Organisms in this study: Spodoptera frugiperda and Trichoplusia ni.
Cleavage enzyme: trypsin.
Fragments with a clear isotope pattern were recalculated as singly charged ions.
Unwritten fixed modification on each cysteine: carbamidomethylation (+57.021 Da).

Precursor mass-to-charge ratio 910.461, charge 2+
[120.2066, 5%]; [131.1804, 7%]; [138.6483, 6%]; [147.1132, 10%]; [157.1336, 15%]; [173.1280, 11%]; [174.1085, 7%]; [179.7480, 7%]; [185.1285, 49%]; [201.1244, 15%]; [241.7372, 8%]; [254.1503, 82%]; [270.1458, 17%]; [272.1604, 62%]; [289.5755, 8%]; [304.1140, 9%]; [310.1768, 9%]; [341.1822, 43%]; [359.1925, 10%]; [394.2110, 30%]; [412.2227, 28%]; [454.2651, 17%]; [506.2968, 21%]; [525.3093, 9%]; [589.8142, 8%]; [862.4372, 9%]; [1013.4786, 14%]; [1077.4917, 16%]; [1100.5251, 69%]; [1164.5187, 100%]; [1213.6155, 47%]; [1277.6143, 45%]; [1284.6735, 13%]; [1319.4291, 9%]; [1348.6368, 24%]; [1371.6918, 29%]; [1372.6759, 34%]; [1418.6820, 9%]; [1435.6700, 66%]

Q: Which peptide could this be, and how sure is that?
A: IASLSALSDTYQM(+15.99)LYK (0.99)

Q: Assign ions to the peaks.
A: {"y9": 1164.52, "b3-18": 254.15, "y9-64": 1100.53, "y12": 1435.67, "b3": 272.16, "b2": 185.13, "y10-64": 1213.62, "y10": 1277.61, "y11": 1348.64, "y4-64": 506.30, "b5-18": 454.27, "y8": 1077.49, "a2": 157.13, "internal SL": 201.12, "internal SL-28": 173.13, "internal ASLS": 359.19, "y1": 147.11, "b6-18": 525.31, "y2": 310.18, "internal SDT": 304.11}